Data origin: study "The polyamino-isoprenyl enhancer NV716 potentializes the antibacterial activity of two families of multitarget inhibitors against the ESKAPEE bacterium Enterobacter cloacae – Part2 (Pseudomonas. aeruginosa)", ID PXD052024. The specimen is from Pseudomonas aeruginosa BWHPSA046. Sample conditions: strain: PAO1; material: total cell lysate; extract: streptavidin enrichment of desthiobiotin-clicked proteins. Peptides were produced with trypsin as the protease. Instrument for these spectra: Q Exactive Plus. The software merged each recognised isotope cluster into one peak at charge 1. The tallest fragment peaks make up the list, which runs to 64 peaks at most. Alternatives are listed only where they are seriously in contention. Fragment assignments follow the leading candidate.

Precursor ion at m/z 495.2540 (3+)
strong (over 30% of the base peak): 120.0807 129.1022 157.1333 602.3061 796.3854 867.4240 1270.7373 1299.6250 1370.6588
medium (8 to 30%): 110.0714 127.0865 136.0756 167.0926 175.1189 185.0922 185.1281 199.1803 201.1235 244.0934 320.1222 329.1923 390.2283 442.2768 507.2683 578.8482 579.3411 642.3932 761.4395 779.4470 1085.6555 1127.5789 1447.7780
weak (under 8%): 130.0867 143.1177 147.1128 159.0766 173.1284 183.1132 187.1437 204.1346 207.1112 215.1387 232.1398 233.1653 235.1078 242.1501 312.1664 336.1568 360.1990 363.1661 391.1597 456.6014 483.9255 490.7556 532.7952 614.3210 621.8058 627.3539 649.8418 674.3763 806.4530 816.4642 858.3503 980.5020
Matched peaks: y1 +R at 175.1189, y2 +G at 232.1398, y3 +P at 329.1923, y4 +L at 442.2768, y5 +C[Carbamidomethyl] at 602.3061, y6 +H[Carbamidomethyl] at 796.3854, y7 +A at 867.4240, y8 +I at 980.5020, y8²⁺ at 490.7556, y9 +F at 1127.5789, y10²⁺ +D at 621.8058, y11 +G at 1299.6250, y12 +A at 1370.6588, b2 +LA at 185.1281, b3 +G at 242.1501, y3-NH3 at 312.1664, a2 at 157.1333, AGD internal at 244.0934, GDF internal at 320.1222, AGDF internal at 391.1597, Imm-H at 110.0714, Imm-F at 120.0807
Leading candidate: LAGDFIAH[Carbamidomethyl]C[Carbamidomethyl]LPGR, high, 90%
Molecular formula: C65H102N20O18S; Calculated mass: 1482.7402 Da; Error: +0.0 ppm; Share of listed intensity explained: 60%; Cleavages seen: 12 of 12; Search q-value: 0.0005; Precursor neutral mass: 1482.740 Da